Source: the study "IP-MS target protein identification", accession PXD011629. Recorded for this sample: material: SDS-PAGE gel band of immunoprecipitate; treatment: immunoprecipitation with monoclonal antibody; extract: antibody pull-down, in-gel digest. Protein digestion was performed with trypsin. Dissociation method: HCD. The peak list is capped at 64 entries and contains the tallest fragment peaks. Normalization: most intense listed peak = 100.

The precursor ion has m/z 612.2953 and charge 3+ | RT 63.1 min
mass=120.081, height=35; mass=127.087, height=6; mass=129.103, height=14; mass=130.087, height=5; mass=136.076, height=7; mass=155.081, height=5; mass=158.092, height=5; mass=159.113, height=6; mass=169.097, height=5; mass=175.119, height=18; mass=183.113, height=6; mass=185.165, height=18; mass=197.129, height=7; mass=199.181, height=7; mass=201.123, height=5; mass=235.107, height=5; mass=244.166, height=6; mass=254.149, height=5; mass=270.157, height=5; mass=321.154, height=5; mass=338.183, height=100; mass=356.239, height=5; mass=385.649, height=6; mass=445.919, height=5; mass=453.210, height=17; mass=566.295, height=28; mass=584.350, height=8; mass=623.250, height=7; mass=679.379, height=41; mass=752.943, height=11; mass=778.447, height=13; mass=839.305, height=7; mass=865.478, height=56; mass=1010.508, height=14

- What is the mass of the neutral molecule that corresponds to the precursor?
  The neutral mass is 1833.864 Da, from (m/z − 1.00728) × 3.

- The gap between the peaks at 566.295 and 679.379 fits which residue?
  Measured gap 113.084 versus residue mass 113.084: a match to leucine or isoleucine (L/I).

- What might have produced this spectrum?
  FDC[Carbamidomethyl]SIM[Oxidation]SLSVLLDYR
Confidence in the match: 99%

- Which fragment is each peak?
  immonium F 120.081 | immonium Y 136.076 | y1-NH3 158.092 | y1 175.119 | internal SI-H2O 183.113 | internal SI 201.123 | a2 235.107 | y2-NH3 321.154 | y2 338.183 | y3 453.210 | y4 566.295 | b5 623.250 | y5 679.379 | y6 778.447 | b7-H2O 839.305 | y7 865.478

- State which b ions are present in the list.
  b5.

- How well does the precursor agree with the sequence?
  A theoretical m/z of 612.2953 puts the error at 0.0 ppm.